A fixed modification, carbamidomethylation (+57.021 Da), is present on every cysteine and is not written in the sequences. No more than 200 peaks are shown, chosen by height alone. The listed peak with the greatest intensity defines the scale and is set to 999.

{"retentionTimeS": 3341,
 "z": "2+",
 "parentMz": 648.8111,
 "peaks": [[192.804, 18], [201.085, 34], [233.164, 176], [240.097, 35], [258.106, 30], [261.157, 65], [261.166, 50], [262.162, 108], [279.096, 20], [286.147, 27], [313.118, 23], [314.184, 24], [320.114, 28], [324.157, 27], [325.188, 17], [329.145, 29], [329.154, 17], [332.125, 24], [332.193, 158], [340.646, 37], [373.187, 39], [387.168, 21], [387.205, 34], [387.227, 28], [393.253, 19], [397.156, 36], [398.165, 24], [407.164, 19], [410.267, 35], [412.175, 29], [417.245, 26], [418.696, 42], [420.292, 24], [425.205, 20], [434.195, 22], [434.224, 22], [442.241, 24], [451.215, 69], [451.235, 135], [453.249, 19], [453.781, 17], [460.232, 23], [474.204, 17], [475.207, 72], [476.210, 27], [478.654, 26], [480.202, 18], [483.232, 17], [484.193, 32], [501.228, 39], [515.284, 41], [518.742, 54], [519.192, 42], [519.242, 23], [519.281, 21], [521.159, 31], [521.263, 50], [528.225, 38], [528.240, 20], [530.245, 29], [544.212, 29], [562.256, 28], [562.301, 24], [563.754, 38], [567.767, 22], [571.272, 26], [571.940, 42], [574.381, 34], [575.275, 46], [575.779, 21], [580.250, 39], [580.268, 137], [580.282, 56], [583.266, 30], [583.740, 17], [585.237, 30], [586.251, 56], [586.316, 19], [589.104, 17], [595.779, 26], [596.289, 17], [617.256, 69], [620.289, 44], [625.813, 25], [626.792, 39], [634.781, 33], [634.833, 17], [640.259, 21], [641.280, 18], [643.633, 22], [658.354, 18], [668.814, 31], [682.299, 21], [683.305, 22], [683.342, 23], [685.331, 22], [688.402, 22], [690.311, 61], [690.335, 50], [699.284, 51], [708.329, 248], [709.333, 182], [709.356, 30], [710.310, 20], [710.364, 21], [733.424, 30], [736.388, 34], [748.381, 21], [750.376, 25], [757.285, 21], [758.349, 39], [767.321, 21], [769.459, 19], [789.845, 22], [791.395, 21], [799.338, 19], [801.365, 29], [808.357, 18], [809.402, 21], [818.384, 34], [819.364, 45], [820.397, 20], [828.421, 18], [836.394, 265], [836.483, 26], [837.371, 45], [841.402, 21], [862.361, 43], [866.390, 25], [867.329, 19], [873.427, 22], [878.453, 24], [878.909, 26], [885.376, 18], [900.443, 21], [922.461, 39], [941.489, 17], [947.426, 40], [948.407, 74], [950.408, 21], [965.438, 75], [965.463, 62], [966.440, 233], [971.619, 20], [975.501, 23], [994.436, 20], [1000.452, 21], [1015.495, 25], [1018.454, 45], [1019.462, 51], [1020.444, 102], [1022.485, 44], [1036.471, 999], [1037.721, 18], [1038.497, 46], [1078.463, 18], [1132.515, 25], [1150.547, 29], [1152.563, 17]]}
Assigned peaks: [(1036.471, "y8"), (836.394, "y6"), (708.329, "y5"), (709.333, "y5 isotope"), (233.164, "a2"), (332.193, "b3"), (580.268, "y4"), (451.235, "y3"), (965.438, "y7"), (948.407, "y7-NH3"), (261.157, "b2"), (690.311, "y5-H2O"), (518.742, "y8++"), (1019.462, "y8-NH3"), (575.275, "y9++"), (819.364, "y6-NH3"), (1018.454, "y8-H2O"), (418.696, "y6++"), (947.426, "y7-H2O"), (240.097, "int(EQ-H2O)"), (201.085, "int(AE)"), (818.384, "y6-H2O"), (258.106, "int(EQ)"), (329.145, "int(AEQ)"), (562.256, "y4-H2O"), (286.147, "y2-H2O"), (1132.515, "y9-NH3"), (314.184, "b3-H2O"), (519.242, "y8++ isotope"), (434.195, "y3-NH3"), (575.779, "y9++ isotope"), (474.204, "y7-H2O++")]
Proposed sequence: FLAEQQEFER 99%
Error: -5.4 ppm
Explained intensity: 45%
Organism: Schizosaccharomyces pombe
Precursor neutral mass: 1295.608 Da

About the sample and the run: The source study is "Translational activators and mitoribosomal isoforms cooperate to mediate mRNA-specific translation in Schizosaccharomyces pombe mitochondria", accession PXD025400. Origin (species): Schizosaccharomyces pombe 927. Recorded for this sample: material: mitochondria; extract: anti-cMyc immunoprecipitate. The peptides come from proteins digested with trypsin. Source instrument: timsTOF Pro.